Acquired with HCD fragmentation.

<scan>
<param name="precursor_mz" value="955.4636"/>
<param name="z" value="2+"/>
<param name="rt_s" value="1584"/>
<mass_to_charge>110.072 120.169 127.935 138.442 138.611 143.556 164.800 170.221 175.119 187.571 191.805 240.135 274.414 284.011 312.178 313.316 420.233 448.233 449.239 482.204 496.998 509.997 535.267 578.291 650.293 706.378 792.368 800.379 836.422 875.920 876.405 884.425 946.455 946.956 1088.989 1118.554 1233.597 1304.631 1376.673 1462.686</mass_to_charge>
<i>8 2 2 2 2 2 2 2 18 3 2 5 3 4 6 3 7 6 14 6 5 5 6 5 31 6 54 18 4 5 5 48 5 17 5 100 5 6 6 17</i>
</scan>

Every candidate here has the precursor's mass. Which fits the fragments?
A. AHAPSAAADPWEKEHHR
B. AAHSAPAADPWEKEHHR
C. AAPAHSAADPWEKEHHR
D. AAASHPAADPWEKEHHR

The answer is C. Compare the matched b and y ions: 10 for A, 11 for B, 15 for C and 11 for D.

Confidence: 99%
What each peak is: y8 1118.554, b9 792.368, y15^2 884.425, y1 175.119, y13^2 800.379, y12 1462.686, precursor-17^2 946.956, y3 449.239, immonium H 110.072, b5 448.233, b6 535.267, y5 706.378, y10 1304.631, y2 312.178, y15-17^2 875.920, precursor-18^2 946.455, y9 1233.597, b3 240.135, y4 578.291